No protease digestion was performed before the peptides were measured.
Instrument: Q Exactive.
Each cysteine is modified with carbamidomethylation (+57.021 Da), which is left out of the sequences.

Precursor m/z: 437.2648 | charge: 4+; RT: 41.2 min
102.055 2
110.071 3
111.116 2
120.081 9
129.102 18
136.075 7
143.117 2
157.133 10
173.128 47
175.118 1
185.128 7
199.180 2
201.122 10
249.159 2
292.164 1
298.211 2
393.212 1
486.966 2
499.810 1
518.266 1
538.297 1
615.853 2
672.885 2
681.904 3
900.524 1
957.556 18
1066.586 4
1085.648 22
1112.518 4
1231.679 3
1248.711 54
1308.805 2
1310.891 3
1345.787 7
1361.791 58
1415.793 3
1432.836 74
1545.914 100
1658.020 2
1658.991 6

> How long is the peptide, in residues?
The peptide is 15 residues long.

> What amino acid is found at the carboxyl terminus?
The residue is serine (S).

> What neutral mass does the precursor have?
From (m/z − 1.00728) × 4 we get 1745.030 Da.

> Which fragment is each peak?
900.524 y7, 957.556 y8, 1085.648 y9, 1248.711 y10, 1361.791 y11, 1432.836 y12, 1545.914 y13, 1658.991 y14, 201.122 b2, 1231.679 y10-NH3, 615.853 y10-H2O(2+), 672.885 y11-NH3(2+), 1415.793 y12-NH3, 173.128 a2, 157.133 int(LA-CO), 185.128 int(LA), 292.164 int(YK), 298.211 int(LLA), 102.055 imm E, 136.075 imm Y

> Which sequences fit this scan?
{"SLLALYKGKKERPRS": "secure"}

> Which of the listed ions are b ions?
b2.

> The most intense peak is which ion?
It is y13 at m/z 1545.914: the last 13 residues (LALYKGKKERPRS), charge 1+.

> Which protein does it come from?
Small ribosomal subunit protein uS12 (RPS23, P62266, Homo sapiens), residues 129 to 143.